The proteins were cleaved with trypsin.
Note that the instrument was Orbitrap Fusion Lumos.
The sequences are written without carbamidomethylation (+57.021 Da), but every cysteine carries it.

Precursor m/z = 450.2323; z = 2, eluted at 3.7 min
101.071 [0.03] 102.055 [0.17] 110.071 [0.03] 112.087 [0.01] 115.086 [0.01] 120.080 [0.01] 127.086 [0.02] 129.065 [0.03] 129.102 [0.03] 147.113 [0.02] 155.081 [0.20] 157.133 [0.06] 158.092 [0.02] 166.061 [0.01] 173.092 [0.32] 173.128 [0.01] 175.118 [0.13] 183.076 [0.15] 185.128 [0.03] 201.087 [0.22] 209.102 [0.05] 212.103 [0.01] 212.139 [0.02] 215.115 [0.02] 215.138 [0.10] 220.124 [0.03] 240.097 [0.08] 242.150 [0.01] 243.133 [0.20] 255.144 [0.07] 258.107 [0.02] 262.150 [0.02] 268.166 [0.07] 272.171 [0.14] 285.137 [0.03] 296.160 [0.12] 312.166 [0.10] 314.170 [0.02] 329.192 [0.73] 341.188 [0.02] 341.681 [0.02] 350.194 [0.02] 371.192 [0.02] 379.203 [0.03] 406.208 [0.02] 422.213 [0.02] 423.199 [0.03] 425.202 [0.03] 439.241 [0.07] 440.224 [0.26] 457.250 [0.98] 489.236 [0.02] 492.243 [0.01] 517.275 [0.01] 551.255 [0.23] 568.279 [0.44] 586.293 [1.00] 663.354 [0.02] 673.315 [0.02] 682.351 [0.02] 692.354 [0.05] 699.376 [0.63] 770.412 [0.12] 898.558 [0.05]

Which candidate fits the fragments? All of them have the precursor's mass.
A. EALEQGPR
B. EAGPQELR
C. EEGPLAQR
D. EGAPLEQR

Selected: A, EALEQGPR. The number of matched b and y ions is 10 for A, 6 for B, 2 for C and 3 for D.

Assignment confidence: 0.99
Fragment annotation:
101.07 imm Q
102.06 a1
112.09 imm R-NH3
127.09 internal-GP-CO
155.08 internal-GP
157.13 internal-AL-CO
158.09 y1-NH3
173.09 a2
175.12 y1
183.08 b2-H2O
185.13 internal-AL
201.09 b2
215.14 internal-LE-CO
240.10 internal-EQ-H2O
243.13 internal-LE
255.14 y2-NH3
258.11 internal-EQ
272.17 y2
285.14 y5-NH3^2
296.16 b3-H2O
312.17 y3-NH3
314.17 b3
329.19 y3
341.19 y6-H2O^2
341.68 y6-NH3^2
350.19 y6^2
371.19 internal-LEQ
425.20 b4-H2O
439.24 y4-H2O
440.22 y4-NH3
457.25 y4
568.28 y5-H2O
586.29 y5
682.35 y6-NH3
699.38 y6
770.41 y7